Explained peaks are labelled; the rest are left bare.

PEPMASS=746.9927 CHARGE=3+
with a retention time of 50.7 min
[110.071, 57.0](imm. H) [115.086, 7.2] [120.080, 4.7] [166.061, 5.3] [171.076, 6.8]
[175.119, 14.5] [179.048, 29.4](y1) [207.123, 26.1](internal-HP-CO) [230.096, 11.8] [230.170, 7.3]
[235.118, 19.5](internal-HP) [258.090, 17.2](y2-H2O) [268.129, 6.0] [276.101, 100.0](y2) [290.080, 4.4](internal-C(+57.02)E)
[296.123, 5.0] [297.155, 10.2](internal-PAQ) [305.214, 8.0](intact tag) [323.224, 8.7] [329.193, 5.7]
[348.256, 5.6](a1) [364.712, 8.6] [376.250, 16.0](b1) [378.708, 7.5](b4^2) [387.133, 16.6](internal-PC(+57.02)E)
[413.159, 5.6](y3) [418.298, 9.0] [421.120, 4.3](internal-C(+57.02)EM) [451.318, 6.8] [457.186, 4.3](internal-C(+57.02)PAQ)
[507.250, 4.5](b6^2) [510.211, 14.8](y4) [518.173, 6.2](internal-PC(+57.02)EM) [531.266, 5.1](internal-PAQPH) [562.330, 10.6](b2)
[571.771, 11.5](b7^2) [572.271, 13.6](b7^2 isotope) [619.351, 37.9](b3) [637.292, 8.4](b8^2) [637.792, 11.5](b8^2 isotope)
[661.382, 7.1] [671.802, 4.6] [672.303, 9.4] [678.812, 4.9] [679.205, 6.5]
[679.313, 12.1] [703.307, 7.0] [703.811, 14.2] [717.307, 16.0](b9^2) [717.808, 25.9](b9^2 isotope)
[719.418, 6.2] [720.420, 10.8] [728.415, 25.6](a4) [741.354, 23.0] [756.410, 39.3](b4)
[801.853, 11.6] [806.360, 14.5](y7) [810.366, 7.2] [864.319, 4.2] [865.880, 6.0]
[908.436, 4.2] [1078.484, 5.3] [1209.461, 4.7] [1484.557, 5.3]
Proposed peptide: (+304.21)-AWGHPC(+57.02)EMC(+57.02)PAQPHPC(+57.02)
Posterior probability: 99%
Modifications: a TMTpro tag on the N-terminus, carbamidomethylation on C6, carbamidomethylation on C9 and carbamidomethylation on C16
Molecular formula: C89[13C]7H140N26[15N]2O26S4
Error: +0.5 ppm
Backbone bonds with an ion: 12 of 15
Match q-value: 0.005

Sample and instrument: The sample was obtained from Homo sapiens. Proteins were cut into peptides with trypsin. Recorded with HCD fragmentation (instrument: Orbitrap Exploris 480).